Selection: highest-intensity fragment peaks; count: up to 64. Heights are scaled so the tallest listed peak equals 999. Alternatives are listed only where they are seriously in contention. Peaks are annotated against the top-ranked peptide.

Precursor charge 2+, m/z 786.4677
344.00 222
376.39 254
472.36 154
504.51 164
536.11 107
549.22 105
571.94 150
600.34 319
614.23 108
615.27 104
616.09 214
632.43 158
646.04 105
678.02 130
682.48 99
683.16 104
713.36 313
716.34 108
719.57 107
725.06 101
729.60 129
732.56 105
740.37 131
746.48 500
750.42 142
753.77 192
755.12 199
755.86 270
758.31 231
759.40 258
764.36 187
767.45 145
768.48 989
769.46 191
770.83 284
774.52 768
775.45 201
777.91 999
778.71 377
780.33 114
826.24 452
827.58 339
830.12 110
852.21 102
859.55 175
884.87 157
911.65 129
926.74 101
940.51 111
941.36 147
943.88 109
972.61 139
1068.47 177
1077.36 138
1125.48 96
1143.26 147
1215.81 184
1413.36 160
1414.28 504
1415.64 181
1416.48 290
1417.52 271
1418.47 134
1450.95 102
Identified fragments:
mz,ion
376.39,y1 +K[+229.1629]
504.51,y2 +Q
632.43,y3 +Q
746.48,y4 +N
859.55,y5 +I
972.61,y6 +L
344.00,b1 +[+229.1629]-N
472.36,b2 +Q
600.34,b3 +Q
713.36,b4 +L
826.24,b5 +I
940.51,b6 +N
1068.47,b7 +Q
777.91,parent-H2O²⁺
Match: [+229.1629]-NQQLINQQK[+229.1629] (confidence 99%)
Mass error: +0.7 ppm | Share of listed intensity explained: 30% | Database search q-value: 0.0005 | Protein match: Nucleoprotein TPR (Tpr, F6ZDS4) | Position in protein: 1413-1421 | Organism: Mus musculus | Measured neutral mass: 1570.921 Da

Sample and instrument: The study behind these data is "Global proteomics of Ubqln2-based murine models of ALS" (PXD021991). The study covers Homo sapiens and Mus musculus. Sample conditions: material: hippocampus; tmt channels: Ubqln2 knockout and wild type littermates mixed; method: TMT10-plex SPS-MS3, Orbitrap Fusion; fraction: 8. The proteins were cleaved with trypsin. Fragmentation = CID. Fragment m/z values are accurate only to about 0.5.